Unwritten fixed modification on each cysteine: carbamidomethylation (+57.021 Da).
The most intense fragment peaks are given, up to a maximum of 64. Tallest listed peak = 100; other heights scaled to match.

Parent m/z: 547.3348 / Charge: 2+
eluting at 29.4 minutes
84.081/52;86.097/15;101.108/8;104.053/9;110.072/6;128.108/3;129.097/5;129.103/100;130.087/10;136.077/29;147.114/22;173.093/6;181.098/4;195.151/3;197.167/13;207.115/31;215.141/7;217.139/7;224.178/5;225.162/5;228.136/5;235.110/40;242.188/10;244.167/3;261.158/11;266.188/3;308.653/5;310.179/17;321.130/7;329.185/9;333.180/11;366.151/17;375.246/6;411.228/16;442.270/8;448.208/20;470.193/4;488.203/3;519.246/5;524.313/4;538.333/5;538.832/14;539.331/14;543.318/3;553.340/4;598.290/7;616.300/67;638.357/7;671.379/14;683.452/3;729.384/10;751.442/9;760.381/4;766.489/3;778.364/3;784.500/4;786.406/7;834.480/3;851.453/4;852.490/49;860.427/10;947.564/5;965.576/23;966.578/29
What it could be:
  KLTLNITYK: 99%
Modifications: none | Molecular formula: C51H88N12O14 | Cleavages seen: 8 of 8 | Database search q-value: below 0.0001 | Order not shown by the fragments: none
Peak identities:
84.081/52 [immonium K-NH3];86.097/15 [immonium L/I];101.108/8 [a1];104.053/9 [unassigned];110.072/6 [unassigned];128.108/3 [unassigned];129.097/5 [unassigned];129.103/100 [y1-H2O];130.087/10 [y1-NH3];136.077/29 [immonium Y];147.114/22 [y1];173.093/6 [unassigned];181.098/4 [unassigned];195.151/3 [unassigned];197.167/13 [unassigned];207.115/31 [unassigned];215.141/7 [unassigned];217.139/7 [unassigned];224.178/5 [b2-H2O];225.162/5 [b2-NH3];228.136/5 [unassigned];235.110/40 [unassigned];242.188/10 [b2];244.167/3 [unassigned];261.158/11 [unassigned];266.188/3 [unassigned];308.653/5 [unassigned];310.179/17 [y2];321.130/7 [unassigned];329.185/9 [internal TLN];333.180/11 [unassigned];366.151/17 [unassigned];375.246/6 [unassigned];411.228/16 [y3];442.270/8 [internal LTLN];448.208/20 [unassigned];470.193/4 [unassigned];488.203/3 [unassigned];519.246/5 [unassigned];524.313/4 [y4];538.333/5 [precursor-H2O^2];538.832/14 [unassigned];539.331/14 [unassigned];543.318/3 [unassigned];553.340/4 [b5-NH3];598.290/7 [unassigned];616.300/67 [unassigned];638.357/7 [y5];671.379/14 [unassigned];683.452/3 [b6];729.384/10 [unassigned];751.442/9 [y6];760.381/4 [unassigned];766.489/3 [b7-H2O];778.364/3 [unassigned];784.500/4 [b7];786.406/7 [unassigned];834.480/3 [y7-H2O];851.453/4 [unassigned];852.490/49 [y7];860.427/10 [unassigned];947.564/5 [b8];965.576/23 [y8];966.578/29 [unassigned]
Likely co-fragmented peptide: AYMIPADGEK (2+), giving b2 235.110, y3 333.180, b3 366.151, y4 448.208, y5 519.246, y6 616.300, y7 729.384, y8 860.427

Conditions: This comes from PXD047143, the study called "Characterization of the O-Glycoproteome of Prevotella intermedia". The sample was prepared from Prevotella intermedia ATCC 25611 = DSM 20706. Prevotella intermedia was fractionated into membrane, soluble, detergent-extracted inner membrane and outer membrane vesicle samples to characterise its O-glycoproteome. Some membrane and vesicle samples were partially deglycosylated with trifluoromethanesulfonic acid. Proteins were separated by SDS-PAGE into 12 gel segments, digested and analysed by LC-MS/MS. Conditions of this sample: strain: ATCC 25611. The protease used was trypsin. For these measurements the instrument was Orbitrap Fusion Lumos.